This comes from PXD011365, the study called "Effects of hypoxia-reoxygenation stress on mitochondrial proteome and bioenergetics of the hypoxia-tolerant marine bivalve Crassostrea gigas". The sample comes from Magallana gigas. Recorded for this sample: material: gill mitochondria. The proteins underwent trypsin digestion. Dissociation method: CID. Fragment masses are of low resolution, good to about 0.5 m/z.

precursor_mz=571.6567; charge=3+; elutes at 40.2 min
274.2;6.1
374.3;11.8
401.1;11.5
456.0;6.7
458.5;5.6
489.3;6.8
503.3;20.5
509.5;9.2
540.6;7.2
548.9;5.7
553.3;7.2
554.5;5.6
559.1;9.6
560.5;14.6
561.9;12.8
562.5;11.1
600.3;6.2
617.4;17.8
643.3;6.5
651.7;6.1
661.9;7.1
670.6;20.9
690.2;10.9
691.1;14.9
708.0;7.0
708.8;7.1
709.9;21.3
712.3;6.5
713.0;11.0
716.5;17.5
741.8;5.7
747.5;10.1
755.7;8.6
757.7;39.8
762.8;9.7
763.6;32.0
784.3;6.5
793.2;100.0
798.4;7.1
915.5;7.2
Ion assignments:
m/z 374.3: y4+
m/z 458.5: y9++
m/z 489.3: y5+
m/z 548.9: b10++
m/z 600.3: y6-NH3+
m/z 617.4: y6+
m/z 643.3: y12++
m/z 670.6: b12++
m/z 708.0: y13++
m/z 716.5: y7+
m/z 755.7: b14++
m/z 757.7: y14++
m/z 793.2: y15++
m/z 798.4: b7+
m/z 915.5: y9+
Possible peptides: {"KAVEKIEAQVQDAVGK": "99%"}
Mods: none | Precursor mass error: +0.8 ppm | Share of listed intensity explained: 50% | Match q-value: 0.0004 | Observed mass: 1711.948 Da